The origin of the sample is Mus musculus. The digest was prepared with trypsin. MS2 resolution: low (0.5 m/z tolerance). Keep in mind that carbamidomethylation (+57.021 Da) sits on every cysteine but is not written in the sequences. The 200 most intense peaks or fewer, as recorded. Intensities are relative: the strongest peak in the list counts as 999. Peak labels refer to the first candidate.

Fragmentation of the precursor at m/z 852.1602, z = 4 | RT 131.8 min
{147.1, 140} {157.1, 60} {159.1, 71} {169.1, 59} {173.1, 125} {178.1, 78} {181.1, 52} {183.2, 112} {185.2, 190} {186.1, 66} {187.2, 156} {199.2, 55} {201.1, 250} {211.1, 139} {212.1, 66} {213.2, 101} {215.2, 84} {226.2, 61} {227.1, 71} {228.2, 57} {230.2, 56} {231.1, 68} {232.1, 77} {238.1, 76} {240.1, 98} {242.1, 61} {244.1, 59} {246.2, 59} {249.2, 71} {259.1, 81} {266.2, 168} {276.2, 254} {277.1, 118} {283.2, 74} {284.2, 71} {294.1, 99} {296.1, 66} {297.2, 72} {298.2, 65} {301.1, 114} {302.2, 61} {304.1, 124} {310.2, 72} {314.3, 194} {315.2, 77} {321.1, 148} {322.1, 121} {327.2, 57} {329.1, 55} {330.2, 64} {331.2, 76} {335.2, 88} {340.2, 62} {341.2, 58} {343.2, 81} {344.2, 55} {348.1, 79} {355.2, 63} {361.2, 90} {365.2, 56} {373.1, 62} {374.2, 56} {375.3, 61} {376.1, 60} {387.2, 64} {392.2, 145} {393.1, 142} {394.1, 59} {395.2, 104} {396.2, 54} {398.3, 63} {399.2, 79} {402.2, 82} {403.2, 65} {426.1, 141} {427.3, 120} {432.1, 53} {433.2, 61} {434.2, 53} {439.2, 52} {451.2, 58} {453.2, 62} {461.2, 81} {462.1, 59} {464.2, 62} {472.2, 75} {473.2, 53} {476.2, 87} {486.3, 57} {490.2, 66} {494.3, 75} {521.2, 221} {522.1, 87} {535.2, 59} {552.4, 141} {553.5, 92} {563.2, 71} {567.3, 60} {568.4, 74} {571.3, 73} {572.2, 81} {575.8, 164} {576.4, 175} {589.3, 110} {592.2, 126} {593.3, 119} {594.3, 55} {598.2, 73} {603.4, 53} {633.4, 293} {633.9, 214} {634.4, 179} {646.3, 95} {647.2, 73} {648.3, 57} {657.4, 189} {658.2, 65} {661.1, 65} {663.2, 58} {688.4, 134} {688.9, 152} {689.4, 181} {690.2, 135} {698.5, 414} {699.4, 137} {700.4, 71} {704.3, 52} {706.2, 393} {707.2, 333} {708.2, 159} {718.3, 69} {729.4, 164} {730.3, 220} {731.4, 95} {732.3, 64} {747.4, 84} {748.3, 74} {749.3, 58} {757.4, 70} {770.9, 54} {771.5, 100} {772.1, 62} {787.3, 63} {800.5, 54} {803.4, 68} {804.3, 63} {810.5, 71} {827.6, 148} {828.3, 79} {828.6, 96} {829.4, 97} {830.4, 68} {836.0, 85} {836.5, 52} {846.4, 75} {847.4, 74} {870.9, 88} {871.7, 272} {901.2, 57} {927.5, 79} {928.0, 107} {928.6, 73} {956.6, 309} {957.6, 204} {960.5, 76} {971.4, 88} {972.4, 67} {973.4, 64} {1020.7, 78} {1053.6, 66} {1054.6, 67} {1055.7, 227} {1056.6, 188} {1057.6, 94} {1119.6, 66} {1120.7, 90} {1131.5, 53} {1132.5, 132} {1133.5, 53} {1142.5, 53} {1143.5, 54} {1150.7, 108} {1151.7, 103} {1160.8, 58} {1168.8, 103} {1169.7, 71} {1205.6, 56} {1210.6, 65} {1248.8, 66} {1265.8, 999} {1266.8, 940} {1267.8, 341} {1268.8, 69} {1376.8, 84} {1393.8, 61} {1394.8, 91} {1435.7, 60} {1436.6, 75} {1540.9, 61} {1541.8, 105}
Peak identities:
- 1265.8: y11
- 1266.8: y11 M+1
- 698.5: y6
- 706.2: b6
- 956.6: y8
- 633.4: y11 2+
- 871.7: y15 2+
- 1055.7: y9
- 521.2: b4
- 957.6: y8 M+1
- 321.1: b2
- 827.6: y7
- 392.2: b3
- 147.1: y1
- 699.4: y6 M+1
- 592.2: b5
- 928.0: y16 2+
- 1541.8: y13
- 1168.8: y10
- 771.5: y13 2+
- 1394.8: y12
- 971.4: b9
- 522.1: b4 M+1
- 836.0: y14 2+ or y22 3+
- 1376.8: y12-H2O
- 1169.7: y10 M+1
- 972.4: b9 M+1
- 246.2: y2
- 1131.5: b10
Candidate peptides:
1. CCAEANPPACYGTVLAEFQ[Deamidated]PLVEEPKNLVK (confidence 95%)
Formula: C149H233N37O48S3
Theoretical neutral mass: 3404.6091 Da
Error: +0.8 ppm
Intensity explained: 29%
Backbone bonds with an ion: 19 of 29
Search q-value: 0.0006
From protein: Albumin (Alb, P07724)
Taxon: Mus musculus
Neutral mass: 3404.612 Da